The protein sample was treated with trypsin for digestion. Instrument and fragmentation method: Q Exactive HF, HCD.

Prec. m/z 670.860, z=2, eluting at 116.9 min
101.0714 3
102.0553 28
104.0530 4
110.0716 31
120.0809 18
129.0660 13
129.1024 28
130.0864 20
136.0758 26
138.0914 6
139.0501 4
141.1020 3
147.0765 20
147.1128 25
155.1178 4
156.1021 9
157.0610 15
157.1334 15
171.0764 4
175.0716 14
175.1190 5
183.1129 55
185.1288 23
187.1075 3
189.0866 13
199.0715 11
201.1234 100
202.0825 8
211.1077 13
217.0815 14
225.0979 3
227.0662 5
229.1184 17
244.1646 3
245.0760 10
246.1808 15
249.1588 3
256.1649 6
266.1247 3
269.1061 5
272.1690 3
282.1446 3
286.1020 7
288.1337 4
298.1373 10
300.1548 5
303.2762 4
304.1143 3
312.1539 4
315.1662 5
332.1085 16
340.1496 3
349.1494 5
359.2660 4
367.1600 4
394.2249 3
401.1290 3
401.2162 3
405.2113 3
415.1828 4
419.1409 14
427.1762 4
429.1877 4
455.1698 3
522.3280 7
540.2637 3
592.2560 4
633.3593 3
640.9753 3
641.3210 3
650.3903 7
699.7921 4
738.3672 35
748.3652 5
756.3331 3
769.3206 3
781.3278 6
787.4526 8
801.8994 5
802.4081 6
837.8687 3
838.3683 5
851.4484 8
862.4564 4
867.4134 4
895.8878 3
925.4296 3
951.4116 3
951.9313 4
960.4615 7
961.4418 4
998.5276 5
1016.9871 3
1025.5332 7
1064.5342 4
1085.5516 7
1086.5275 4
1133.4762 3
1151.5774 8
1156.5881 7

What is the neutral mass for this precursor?
Subtract 1.00728 from the m/z and multiply the result by 2: 1339.705 Da.

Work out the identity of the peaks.
y1+ +K 147.11, y4+ +TYE 540.26, y5+ +T 641.32, y6+ +P 738.37, y7+ +I 851.45, y8+ +F 998.53, y9+ +S 1085.55, y10+ +A 1156.59, b2+ +LA 185.13, b3+ +A 256.16, y1-H2O+ 129.10, y1-NH3+ 130.09, a2+ 157.13, internal PTT-H2O 282.14, internal PTT 300.15, imm E 102.06, imm F 120.08, imm Y 136.08

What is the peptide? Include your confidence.
LAASFIPTTYEK (confidence 0.99)

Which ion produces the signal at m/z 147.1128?
Ion y1+ is the peak at m/z 147.1128: the last residue (K), charge 1+.

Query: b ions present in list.
b2 and b3.